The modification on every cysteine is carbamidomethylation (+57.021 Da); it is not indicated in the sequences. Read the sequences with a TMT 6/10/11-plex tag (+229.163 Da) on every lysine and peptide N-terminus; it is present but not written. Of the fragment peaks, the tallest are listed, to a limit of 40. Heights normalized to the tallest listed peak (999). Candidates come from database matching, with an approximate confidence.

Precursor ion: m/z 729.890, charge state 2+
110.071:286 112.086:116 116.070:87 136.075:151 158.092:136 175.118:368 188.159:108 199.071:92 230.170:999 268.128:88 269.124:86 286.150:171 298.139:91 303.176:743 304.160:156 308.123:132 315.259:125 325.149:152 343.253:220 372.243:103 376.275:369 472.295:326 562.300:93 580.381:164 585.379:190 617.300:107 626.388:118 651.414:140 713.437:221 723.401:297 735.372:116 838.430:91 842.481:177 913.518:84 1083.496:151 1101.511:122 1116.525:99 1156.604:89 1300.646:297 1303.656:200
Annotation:
immonium R-NH3 112.086
y1-NH3 158.092
y1 175.118
whole tag 230.170
y2-NH3 286.150
y2 303.176
a1 315.259
b1 343.253
b2 472.295
b3 585.379
y5 617.300
b4 713.437
b5 842.481
b6 913.518
y9 1116.525
b8 1156.604
Candidate: LELQEAQDQR (confidence 99%)
PTMs: only the fixed ones | Molecular formula: C58[13C]4H104N17[15N]O22 | Theoretical neutral mass: 1457.7677 Da | Cleavages seen: 8 of 9 | Observed mass: 1457.765 Da | Residues whose order the peaks leave open: Q7-D8

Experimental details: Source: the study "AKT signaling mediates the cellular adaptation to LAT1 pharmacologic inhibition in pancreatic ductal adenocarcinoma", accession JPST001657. Sampled organism(s): Homo sapiens. Cell lysates digested, labelled with tandem mass tags, phosphopeptides enriched by immobilized metal affinity chromatography (stepwise elution fractions); LC-MS/MS on a Q Exactive with MS2-based TMT quantitation. Experimental condition: strain: MIA PaCa-2; material: cells. The enzyme used for digestion was trypsin. Measured on Q Exactive.